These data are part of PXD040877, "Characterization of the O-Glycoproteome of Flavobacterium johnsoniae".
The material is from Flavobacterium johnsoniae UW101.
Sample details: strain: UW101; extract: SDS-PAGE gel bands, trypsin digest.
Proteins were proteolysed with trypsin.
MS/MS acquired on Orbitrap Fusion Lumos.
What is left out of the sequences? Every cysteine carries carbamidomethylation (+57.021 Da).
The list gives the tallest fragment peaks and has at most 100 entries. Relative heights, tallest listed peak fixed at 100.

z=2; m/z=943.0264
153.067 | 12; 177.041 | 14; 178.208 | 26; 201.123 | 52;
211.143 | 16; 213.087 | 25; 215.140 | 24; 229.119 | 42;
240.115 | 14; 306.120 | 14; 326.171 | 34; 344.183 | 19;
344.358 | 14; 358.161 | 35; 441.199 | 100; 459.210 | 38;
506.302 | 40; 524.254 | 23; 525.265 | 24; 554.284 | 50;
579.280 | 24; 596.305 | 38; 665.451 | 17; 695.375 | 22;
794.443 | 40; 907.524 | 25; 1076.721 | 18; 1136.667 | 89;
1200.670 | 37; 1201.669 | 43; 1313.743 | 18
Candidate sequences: {"DIETLLPIENAAVVIM(ox)K": "good, 90%"}
Error: +5.5 ppm
Explained intensity: 71%
Cleavages seen: 6 of 16
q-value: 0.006
Organism: Flavobacterium johnsoniae
Stretches of unproven order: D1-I2, P7-V13, V14-K17
Peak assignments: 201.123 is a2 | 211.143 is internal-LP | 215.140 is internal-TL | 229.119 is b2 | 326.171 is internal-IET-H2O | 344.183 is internal-IET | 358.161 is b3 | 441.199 is b4-H2O | 459.210 is b4 | 506.302 is y4 | 525.265 is internal-PIENA | 554.284 is b5-H2O | 596.305 is internal-PIENAA | 1136.667 is y11-CH4SO | 1200.670 is y11 | 1201.669 is y11 iso1 | 1313.743 is y12